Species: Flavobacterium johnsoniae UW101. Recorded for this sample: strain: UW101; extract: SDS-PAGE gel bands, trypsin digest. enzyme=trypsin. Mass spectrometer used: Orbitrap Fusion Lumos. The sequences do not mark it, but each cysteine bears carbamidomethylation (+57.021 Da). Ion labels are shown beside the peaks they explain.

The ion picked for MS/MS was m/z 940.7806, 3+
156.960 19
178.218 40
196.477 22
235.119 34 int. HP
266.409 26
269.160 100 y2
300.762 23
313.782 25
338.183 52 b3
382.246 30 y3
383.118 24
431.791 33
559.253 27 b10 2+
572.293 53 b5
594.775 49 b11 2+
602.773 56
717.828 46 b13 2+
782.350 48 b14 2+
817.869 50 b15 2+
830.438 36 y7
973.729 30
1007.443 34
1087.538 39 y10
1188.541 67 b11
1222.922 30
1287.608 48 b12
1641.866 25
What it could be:
  SIHPHPTMSEAVM(+15.99)EAVADAYGEVIHL (confidence 90%)
PTMs: oxidation on M13
Formula: C123H190N32O40S2
Calculated monoisotopic mass: 2819.3259 Da
Mass error: -2.1 ppm
Explained intensity: 64%
Bonds covered: 12 of 25
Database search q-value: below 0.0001
Protein: Dihydrolipoyl dehydrogenase (Fjoh_4676, A5FAU2)
Organism: Flavobacterium johnsoniae
Stretches of unproven order: S1-H3, P4-H5, P6-E10, A17-A19, Y20-V23, H25-L26